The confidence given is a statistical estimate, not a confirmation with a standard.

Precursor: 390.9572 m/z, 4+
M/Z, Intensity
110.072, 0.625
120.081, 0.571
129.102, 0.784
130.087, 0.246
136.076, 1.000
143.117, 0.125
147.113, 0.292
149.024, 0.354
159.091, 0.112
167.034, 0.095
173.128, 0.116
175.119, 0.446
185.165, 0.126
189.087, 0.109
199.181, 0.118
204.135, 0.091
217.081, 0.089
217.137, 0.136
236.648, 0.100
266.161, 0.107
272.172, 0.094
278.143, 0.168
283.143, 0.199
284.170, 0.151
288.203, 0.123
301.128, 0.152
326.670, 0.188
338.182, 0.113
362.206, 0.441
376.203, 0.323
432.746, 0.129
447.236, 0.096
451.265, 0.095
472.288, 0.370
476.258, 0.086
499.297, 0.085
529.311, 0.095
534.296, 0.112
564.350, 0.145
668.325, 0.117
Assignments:
ion	m/z
imm(H)	110.072
imm(F)	120.081
y1-H2O	129.102
y1-NH3	130.087
imm(Y)	136.076
y1	147.113
y2-H2O	266.161
b5++	278.143
y2	284.170
int(YH)	301.128
b6++	326.670
b7++	376.203
b8++	432.746
y3	447.236
b9++	476.258
Interpretation: HGGRFPVLSYYHK
ID confidence: almost certain
Next best: none found
Modifications: none
Chemical formula: C74H105N21O17
Calculated monoisotopic mass: 1559.7997 Da
Share of listed intensity explained: 55%
Bonds covered: 8 of 12
Stretches of unproven order: H1-F5

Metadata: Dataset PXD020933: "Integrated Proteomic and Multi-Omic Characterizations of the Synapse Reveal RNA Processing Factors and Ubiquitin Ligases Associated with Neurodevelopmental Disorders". Species in the dataset: Homo sapiens and Mus musculus. The sample: strain: hiPSC-derived induced neurons; material: induced neurons; time: 3 weeks; extract: postsynaptic density fraction. The protease here was trypsin. Acquisition details: instrument Q Exactive, fragmentation HCD.